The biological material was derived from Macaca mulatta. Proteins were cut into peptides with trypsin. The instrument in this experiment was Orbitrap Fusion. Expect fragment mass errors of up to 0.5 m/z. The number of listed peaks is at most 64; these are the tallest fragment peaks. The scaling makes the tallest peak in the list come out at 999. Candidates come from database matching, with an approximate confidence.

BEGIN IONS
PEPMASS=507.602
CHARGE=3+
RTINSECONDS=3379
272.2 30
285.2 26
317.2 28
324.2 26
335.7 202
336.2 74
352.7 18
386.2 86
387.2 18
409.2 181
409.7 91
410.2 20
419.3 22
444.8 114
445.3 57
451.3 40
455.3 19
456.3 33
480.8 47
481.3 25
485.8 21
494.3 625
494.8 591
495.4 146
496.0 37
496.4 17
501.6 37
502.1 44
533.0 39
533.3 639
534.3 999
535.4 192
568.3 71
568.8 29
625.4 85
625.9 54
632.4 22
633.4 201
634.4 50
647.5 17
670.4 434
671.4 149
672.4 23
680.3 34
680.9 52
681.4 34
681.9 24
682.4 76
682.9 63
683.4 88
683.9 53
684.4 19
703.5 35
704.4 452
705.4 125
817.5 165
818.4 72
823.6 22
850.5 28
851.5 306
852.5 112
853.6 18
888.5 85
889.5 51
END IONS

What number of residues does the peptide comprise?
Peptide length = 10 residues.

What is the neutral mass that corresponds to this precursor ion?
1519.784 Da, which is the difference m/z − 1.00728 multiplied by 3.

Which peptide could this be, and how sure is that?
(+304.21)-NDVAFHFNPR
Confidence in the match: 0.99

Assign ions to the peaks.
272.2 is y2 | 335.7 is y5(2+) | 386.2 is y3 | 387.2 is y3 iso1 | 409.2 is y6(2+) | 419.3 is b1 | 444.8 is y7(2+) | 494.3 is y8(2+) | 533.3 is y4 | 534.3 is b2 | 535.4 is b2 iso1 | 568.3 is b7(2+) | 625.4 is b8(2+) | 633.4 is b3 | 634.4 is b3 iso1 | 670.4 is y5 | 671.4 is y5 iso1 | 704.4 is b4 | 705.4 is b4 iso1 | 817.5 is y6 | 818.4 is y6 iso1 | 851.5 is b5 | 852.5 is b5 iso1 | 888.5 is y7 | 889.5 is y7 iso1

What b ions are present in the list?
b1, b2, b3, b4, b5, b7 and b8.

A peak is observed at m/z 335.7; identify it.
The peak at m/z 335.7 comes from y5(2+), that is, the last 5 residues (HFNPR), charge 2+.

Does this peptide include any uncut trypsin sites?
No missed cleavages.

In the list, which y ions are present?
y2, y3, y4, y5, y6, y7 and y8.